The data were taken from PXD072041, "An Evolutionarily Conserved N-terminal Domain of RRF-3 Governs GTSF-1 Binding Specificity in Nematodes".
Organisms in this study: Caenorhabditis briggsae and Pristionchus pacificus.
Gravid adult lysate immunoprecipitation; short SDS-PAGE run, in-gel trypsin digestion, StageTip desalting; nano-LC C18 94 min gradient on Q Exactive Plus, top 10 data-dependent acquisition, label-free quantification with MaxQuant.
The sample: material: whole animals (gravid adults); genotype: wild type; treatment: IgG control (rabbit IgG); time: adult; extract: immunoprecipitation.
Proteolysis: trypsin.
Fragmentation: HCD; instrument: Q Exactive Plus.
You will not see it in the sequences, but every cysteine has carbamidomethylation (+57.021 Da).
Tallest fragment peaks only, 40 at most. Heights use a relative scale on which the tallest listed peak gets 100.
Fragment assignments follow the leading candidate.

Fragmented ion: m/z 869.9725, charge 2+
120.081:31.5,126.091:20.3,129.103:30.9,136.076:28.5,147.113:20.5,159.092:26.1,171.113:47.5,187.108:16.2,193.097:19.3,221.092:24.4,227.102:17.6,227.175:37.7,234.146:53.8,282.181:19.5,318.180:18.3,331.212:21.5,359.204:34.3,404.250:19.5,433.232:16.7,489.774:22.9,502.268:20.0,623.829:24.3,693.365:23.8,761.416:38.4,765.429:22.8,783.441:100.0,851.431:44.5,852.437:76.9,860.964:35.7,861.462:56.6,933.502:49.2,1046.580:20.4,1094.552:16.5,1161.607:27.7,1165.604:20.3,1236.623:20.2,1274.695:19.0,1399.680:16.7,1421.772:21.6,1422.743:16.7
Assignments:
861.46 precursor-NH3++
234.15 y2
933.50 y11
171.11 b1
761.42 y9
860.96 precursor-H2O++
120.08 imm F
129.10 y1-H2O
1161.61 y13
623.83 b12-H2O++
693.37 b5
489.77 b8++
1421.77 y15
147.11 y1
1046.58 y12
404.25 y4
1274.70 y14
318.18 b2
187.11 VS internal
Sequence: [Acetyl]-KFFLDLATGGTAAAVSK - fairly confident
Modifications: acetylation on the N-terminus; Calculated monoisotopic mass: 1737.9301 Da; Share of listed intensity explained: 48%; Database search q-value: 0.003; Neutral mass: 1737.930 Da; Order taken from the database: A7-T8, G9-A13, A14-V15